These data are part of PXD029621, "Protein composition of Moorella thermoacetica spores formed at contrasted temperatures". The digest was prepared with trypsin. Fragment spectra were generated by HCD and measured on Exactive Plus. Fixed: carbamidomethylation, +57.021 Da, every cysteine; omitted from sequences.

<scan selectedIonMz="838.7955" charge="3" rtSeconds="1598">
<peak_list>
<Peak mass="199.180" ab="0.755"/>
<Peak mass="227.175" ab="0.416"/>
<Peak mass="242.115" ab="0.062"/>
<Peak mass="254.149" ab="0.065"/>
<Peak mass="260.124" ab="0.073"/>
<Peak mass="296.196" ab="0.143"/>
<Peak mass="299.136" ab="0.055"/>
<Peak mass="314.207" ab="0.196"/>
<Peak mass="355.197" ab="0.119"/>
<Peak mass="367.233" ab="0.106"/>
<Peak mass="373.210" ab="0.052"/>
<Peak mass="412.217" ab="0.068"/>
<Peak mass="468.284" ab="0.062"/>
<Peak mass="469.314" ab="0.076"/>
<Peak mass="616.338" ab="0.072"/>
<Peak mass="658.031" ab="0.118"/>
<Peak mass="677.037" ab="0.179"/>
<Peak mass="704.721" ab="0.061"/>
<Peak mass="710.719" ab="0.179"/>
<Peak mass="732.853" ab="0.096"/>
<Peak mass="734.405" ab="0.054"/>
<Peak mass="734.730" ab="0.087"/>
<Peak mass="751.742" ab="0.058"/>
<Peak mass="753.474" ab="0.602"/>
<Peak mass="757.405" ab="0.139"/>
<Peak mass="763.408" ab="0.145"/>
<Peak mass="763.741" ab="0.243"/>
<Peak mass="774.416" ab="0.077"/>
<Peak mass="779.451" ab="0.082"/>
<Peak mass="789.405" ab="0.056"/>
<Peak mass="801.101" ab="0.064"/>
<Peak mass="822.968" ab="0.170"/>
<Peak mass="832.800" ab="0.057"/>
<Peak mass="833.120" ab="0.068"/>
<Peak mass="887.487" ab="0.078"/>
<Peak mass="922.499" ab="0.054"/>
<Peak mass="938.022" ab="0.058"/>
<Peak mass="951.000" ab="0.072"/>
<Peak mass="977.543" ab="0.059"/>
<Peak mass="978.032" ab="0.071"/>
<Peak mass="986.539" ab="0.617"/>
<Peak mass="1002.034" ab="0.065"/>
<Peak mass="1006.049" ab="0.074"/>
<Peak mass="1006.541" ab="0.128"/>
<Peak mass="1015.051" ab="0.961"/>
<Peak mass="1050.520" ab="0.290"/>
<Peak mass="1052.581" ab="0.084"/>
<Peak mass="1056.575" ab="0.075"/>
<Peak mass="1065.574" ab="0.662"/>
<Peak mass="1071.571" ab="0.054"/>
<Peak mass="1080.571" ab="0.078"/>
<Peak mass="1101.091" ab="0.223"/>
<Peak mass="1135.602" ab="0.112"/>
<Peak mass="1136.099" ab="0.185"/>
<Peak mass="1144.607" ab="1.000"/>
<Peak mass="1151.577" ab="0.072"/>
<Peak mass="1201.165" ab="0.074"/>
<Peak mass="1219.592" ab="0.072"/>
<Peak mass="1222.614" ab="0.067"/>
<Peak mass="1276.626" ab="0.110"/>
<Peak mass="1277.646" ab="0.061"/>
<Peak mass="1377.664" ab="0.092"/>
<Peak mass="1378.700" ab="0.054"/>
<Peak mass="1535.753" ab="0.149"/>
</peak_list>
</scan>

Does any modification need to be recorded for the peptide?
No.

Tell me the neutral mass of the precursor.
2513.365 Da, from (m/z − 1.00728) × 3.

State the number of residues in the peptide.
23 residues in total.

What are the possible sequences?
{"LLSATGPTESHVLRPSDQRPPKK": "99%"}

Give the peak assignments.
469.31 -> y4+ | 753.47 -> y6+ | 1052.58 -> y9+ | 779.45 -> y13++ | 822.97 -> y14++ | 887.49 -> y15++ | 986.54 -> y17++ | 1015.05 -> y18++ | 1065.57 -> y19++ | 1101.09 -> y20++ | 1144.61 -> y21++ | 763.41 -> y21+++ | 801.10 -> y22+++ | 227.18 -> b2+ | 314.21 -> b3+ | 978.03 -> y17-NH3++ | 1006.05 -> y18-H2O++ | 1006.54 -> y18-NH3++ | 1056.58 -> y19-H2O++ | 1135.60 -> y21-H2O++ | 1136.10 -> y21-NH3++ | 296.20 -> b3-H2O+ | 367.23 -> b4-H2O+ | 468.28 -> b5-H2O+ | 199.18 -> a2+ | 832.80 -> precursor-H2O+++ | 833.12 -> precursor-NH3+++ | 242.12 -> int SAT-H2O | 260.12 -> int SAT | 373.21 -> int LSAT | 763.74 -> y21+++ isotope